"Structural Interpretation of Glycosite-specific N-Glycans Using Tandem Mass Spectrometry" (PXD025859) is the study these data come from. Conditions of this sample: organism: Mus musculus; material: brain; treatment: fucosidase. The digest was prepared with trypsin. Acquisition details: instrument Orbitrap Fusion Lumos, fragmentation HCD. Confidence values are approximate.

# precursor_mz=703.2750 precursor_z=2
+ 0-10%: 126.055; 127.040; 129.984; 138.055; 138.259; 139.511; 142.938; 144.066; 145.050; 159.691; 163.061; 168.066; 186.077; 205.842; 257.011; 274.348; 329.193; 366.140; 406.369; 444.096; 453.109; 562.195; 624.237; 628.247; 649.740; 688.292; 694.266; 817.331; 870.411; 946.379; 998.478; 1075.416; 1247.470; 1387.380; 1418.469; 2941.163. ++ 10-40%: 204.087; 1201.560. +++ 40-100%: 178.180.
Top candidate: SAGDEEEDEDGPR (fairly high)
Molecular formula: C53H80N16O29
Error: +5.5 ppm
Explained intensity: 13%
Residues whose order the peaks leave open: S1-A2, G3-D4, D8-D10, G11-R13
Fragment assignments: 329.19 y3; 624.24 y11^2; 688.29 y6; 694.27 p-H2O^2; 817.33 y7; 946.38 y8; 1075.42 y9; 1247.47 y11